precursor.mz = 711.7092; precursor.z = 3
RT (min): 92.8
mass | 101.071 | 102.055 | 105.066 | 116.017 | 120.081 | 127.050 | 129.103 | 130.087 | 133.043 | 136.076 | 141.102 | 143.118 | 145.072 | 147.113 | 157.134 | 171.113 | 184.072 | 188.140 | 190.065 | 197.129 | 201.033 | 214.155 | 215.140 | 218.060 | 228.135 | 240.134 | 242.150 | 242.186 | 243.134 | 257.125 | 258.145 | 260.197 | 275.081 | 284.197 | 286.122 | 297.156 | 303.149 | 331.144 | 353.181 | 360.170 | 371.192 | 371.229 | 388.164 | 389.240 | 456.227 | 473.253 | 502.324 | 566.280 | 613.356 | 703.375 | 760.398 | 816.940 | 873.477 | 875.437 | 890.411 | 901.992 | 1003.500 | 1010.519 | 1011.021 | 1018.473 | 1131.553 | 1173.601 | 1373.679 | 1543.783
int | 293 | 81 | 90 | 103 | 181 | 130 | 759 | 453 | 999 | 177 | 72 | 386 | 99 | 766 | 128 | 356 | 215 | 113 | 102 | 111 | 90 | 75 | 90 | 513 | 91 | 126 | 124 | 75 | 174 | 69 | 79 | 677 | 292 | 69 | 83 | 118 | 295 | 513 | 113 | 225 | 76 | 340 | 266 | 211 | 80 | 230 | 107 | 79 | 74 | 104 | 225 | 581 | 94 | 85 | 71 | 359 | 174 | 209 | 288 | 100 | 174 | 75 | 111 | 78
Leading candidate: LGC(+57.02)GILNYREQAQQIELK
Conf.: 99%
Formula: C92H153N27O29S; Theoretical neutral mass: 2132.1048 Da; Share of listed intensity explained: 78%; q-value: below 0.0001; Protein: Presequence protease, mitochondrial (Pitrm1, Q8K411); Protein's organism: Mus musculus; Precursor neutral mass: 2132.106 Da; Stretches of unproven order: Y8-Q14
Fragment matches:
147.113: y1
260.197: y2
389.240: y3
502.324: y4
703.375: y11^2
760.398: y12^2
816.940: y13^2
873.477: y14^2
901.992: y15^2
1010.519: y17^2
171.113: b2
331.144: b3
388.164: b4
129.103: y1-H2O
130.087: y1-NH3
242.186: y2-H2O
371.229: y3-H2O
613.356: y5-NH3
143.118: a2
303.149: a3
360.170: a4
190.065: int. GC(+57.02)-CO
214.155: int. QI-CO
215.140: int. IE-CO
218.060: int. GC(+57.02)
228.135: int. LN
242.150: int. QI
243.134: int. IE
257.125: int. QQ
275.081: int. GC(+57.02)G
284.197: int. GIL
353.181: int. QIE-H2O
371.192: int. QIE
101.071: imm. Q
102.055: imm. E
133.043: imm. C(cam)
136.076: imm. Y
1011.021: y17^2 13C

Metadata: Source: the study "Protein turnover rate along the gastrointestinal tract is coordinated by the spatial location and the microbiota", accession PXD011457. Species sampled: Mus musculus. Recorded for this sample: fraction: SAX fraction pH 11. The protease used was trypsin. MS2 fragmentation method: HCD.